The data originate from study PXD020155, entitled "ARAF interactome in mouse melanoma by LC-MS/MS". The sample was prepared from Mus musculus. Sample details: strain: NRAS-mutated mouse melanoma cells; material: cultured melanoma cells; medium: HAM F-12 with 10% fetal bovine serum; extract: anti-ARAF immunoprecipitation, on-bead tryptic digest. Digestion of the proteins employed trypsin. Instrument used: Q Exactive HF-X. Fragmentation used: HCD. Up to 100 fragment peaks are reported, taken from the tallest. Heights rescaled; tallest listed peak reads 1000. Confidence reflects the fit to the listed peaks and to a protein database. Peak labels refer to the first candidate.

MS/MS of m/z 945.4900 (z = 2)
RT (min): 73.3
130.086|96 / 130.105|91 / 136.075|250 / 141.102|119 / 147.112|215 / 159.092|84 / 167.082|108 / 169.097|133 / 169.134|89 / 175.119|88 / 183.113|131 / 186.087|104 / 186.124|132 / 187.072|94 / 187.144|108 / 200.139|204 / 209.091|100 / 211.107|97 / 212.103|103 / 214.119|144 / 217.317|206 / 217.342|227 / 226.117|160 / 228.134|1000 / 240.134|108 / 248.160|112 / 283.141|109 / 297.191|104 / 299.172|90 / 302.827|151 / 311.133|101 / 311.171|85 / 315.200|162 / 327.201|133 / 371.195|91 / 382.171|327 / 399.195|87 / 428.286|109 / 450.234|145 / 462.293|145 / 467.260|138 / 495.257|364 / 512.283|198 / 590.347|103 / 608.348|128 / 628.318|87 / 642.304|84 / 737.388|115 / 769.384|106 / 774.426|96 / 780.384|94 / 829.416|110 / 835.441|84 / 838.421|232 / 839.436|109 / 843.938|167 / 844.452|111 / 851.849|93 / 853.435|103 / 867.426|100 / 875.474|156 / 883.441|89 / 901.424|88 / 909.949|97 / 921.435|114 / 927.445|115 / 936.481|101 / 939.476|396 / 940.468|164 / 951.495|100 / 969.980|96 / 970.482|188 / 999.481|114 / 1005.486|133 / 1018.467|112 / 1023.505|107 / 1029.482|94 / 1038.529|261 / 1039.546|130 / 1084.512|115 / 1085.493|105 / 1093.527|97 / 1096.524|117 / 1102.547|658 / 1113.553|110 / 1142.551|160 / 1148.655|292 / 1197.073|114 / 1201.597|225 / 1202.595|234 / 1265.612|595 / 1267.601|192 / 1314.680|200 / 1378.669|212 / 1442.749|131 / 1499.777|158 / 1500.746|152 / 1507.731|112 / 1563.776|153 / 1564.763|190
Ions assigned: 147.11 -> y(1) | 248.16 -> y(2) | 462.29 -> y(4) | 590.35 -> y(5) | 737.39 -> y(6) | 838.42 -> y(7) | 939.48 -> y(8) | 1102.55 -> y(9) | 1265.61 -> y(10) | 1378.67 -> y(11) | 1563.78 -> y(14) | 228.13 -> b(2) | 327.20 -> b(3) | 512.28 -> b(6) | 951.50 -> b(9) | 130.09 -> y(1)-NH3 | 1442.75 -> y(13)-CH4SO | 1499.78 -> y(14)-CH4SO | 211.11 -> b(2)-NH3 | 495.26 -> b(6)-NH3 | 608.35 -> b(7)-NH3 | 200.14 -> a(2) | 936.48 -> precursor-H2O++ | 186.09 -> int GGA | 214.12 -> int VGG | 299.17 -> int GGAL | 136.08 -> immonium Y
ID: LNVGGALYYTTM(+15.99)QTLTK
Est. probability: 99%
Other candidates: n/a
Molecular formula: C84H136N20O27S
Precursor mass error: +2.6 ppm
Share of listed intensity explained: 40%
Bond coverage: 12 of 16
Protein match: BTB/POZ domain-containing adapter for CUL3-mediated RhoA degradation protein 3 (Kctd10, Q922M3)
Protein positions: 36-52
Species: Mus musculus
Order taken from the database: L1-N2, G4-A6, T14-L15